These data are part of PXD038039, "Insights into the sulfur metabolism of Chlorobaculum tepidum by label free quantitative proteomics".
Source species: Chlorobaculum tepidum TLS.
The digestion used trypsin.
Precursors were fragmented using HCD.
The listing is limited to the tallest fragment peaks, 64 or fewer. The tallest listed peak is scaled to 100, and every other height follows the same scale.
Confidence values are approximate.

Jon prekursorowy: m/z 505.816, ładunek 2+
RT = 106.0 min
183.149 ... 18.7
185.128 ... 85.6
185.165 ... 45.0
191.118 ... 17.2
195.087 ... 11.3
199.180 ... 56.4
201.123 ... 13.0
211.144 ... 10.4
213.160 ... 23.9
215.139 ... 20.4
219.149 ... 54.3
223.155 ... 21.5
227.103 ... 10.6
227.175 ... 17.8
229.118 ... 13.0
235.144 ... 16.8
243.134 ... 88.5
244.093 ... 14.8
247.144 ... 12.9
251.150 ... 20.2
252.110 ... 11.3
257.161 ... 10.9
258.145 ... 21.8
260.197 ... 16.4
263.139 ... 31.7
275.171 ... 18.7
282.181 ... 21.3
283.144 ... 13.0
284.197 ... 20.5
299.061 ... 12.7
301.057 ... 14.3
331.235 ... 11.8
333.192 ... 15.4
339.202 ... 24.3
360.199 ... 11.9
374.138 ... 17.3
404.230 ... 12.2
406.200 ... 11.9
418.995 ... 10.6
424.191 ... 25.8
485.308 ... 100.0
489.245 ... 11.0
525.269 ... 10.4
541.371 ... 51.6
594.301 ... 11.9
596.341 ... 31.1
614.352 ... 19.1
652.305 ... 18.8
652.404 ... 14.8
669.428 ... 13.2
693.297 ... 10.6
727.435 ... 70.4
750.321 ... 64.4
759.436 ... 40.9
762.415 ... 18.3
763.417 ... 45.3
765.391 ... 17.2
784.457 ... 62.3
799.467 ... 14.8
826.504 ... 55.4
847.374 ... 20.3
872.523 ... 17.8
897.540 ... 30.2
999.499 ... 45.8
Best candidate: ALVLEPLQK
Estimated confidence: firm
Could also be: -
PTMs: none
Calculated monoisotopic mass: 1009.6172 Da
Matched intensity: 27%
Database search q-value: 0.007
Order taken from the database: A1-L2, P6-L7, Q8-K9
Peak labels:
185.128,b2
257.161,y2-H2O
258.145,y2-NH3
275.171,y2
284.197,b3
339.202,internal PLQ
485.308,y4
596.341,y5-H2O
614.352,y5
727.435,y6
826.504,y7
Apparently also in the isolation window: ILDQPLALK (2+), giving b2 227.175, y2 260.197, y3 331.235, y5 541.371, y6 669.428, y7 784.457, y8 897.540